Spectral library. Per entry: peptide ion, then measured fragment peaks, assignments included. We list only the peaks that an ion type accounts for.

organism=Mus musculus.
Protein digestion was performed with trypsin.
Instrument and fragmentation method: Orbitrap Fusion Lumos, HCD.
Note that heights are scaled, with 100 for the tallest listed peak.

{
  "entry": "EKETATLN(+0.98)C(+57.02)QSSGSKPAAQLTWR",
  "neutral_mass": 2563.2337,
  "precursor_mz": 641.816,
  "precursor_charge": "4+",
  "mz": [169.097, 175.119, 187.144, 198.087, 198.124, 201.123, 215.139, 216.098, 216.134, 229.118, 240.134, 248.070, 258.145, 276.065, 343.194, 361.197, 369.179, 387.189, 389.151, 462.247, 470.226, 471.761, 488.237, 535.812, 541.262, 559.271, 575.331, 607.837, 651.352, 660.323, 686.361, 694.869, 703.389, 749.893, 750.388, 755.390, 758.898, 773.401, 774.421, 830.410, 838.909, 839.407, 845.461, 870.414, 887.429, 887.915, 888.425, 896.427, 925.489, 942.516, 952.962, 1030.457, 1048.466, 1070.611],
  "intensity": [3, 9, 10, 3, 4, 3, 10, 3, 9, 3, 12, 6, 5, 7, 2, 5, 4, 5, 3, 13, 5, 7, 3, 3, 8, 3, 12, 9, 24, 7, 6, 39, 9, 7, 21, 10, 16, 7, 12, 3, 4, 8, 8, 5, 3, 8, 12, 13, 4, 100, 3, 3, 4, 3],
  "annotation": ["int(PA)", "y1", "int(TL-CO)", "int(QS-H2O)", "int(SK-H2O)", "int(LN(+0.98)-CO)", "int(TL)", "int(QS)", "int(SK)", "int(LN(+0.98))", "b2-H2O", "int(N(+0.98)C(+57.02)-CO)", "b2", "int(N(+0.98)C(+57.02))", "y5-H2O²⁺", "y2", "b3-H2O", "b3", "int(LN(+0.98)C(+57.02))", "y3", "b4-H2O", "y8²⁺", "b4", "y9²⁺", "b5-H2O", "b5", "y4", "y11²⁺", "y12²⁺", "b6", "y5-NH3", "y13²⁺", "y5", "y14-H2O²⁺", "y14-NH3²⁺", "b7-H2O", "y14²⁺", "b7", "y6", "y15-NH3²⁺", "y15²⁺", "y15²⁺+i", "y7", "b8-H2O", "y16-H2O²⁺", "y16-NH3²⁺", "b8", "y16²⁺", "y8-NH3", "y8", "y17²⁺", "b9-H2O", "b9", "y9"]
}
Est. probability: 0.99